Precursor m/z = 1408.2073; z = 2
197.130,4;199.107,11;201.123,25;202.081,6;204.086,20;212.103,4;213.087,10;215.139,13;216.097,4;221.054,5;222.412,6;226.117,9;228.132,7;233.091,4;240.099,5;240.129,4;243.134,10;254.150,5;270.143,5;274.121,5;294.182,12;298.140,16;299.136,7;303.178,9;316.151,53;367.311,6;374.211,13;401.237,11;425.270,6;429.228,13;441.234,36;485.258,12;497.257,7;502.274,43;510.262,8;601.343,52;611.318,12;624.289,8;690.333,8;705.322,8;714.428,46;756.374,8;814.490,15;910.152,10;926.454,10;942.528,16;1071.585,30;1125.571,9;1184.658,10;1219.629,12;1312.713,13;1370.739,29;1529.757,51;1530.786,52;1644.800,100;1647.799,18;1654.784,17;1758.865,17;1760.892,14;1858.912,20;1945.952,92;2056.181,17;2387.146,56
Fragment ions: 197.130 = TL-H2O internal | 199.107 = PT internal | 201.123 = b2 | 215.139 = TL internal | 228.132 = VQ internal | 243.134 = LE internal | 298.140 = b3-H2O | 303.178 = y2 | 316.151 = b3 | 374.211 = y3 | 401.237 = a4 | 429.228 = b4 | 441.234 = PTLE internal | 502.274 = y4 | 601.343 = y5 | 714.428 = y6 | 756.374 = y13-H2O++ | 942.528 = y8 | 1071.585 = y9 | 1184.658 = y10 | 1312.713 = y11 | 1529.757 = y13 | 1644.800 = y14 | 1858.912 = y16 | 1945.952 = y17
Peptide: ISDIPTLESTIDC(cam)GQIEEVIVQAQR isolated at M+1, 0.65; anything else, 0.35
Neutral mass: 2814.400 Da (M+1 peak)

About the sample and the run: Species: Schistosoma mansoni. Digest: trypsin.